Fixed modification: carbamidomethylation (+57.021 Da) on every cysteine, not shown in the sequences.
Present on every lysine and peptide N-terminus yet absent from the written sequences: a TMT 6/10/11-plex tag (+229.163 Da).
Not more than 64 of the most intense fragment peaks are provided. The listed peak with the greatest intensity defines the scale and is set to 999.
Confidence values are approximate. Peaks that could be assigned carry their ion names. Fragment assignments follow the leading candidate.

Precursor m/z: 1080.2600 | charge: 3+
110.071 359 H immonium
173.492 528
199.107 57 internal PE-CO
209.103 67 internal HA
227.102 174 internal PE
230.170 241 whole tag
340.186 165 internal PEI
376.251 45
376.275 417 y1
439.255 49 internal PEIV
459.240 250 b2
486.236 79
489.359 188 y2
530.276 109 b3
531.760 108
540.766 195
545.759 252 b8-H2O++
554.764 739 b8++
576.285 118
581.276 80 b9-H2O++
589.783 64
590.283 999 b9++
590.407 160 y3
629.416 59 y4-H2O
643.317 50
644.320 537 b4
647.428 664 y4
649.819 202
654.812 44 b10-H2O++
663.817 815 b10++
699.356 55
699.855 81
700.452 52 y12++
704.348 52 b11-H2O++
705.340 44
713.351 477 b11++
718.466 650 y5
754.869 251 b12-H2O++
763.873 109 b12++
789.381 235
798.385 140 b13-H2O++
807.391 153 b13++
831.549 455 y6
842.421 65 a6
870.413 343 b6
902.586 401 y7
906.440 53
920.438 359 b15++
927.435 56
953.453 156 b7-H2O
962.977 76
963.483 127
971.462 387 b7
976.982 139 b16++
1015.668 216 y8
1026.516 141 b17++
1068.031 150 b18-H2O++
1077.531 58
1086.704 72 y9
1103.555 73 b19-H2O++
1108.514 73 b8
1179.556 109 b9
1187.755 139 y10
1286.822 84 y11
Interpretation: NDANPETHAFVTSPEIVTALAIAGTLK
Match probability: 99%
Mods: only the fixed ones
Chemical formula: C139[13C]8H238N34[15N]2O45
Monoisotopic mass: 3237.7651 Da
Intensity explained: 84%
Backbone bonds with an ion: 23 of 26
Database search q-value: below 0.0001
Precursor neutral mass: 3237.758 Da

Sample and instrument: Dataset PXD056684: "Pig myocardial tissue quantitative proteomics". Derived from Sus scrofa domesticus. Conditions of this sample: strain: Large White; material: myocardial tissue. Proteins were cut into peptides with trypsin. The instrument in this experiment was Orbitrap Fusion; ions were fragmented by HCD.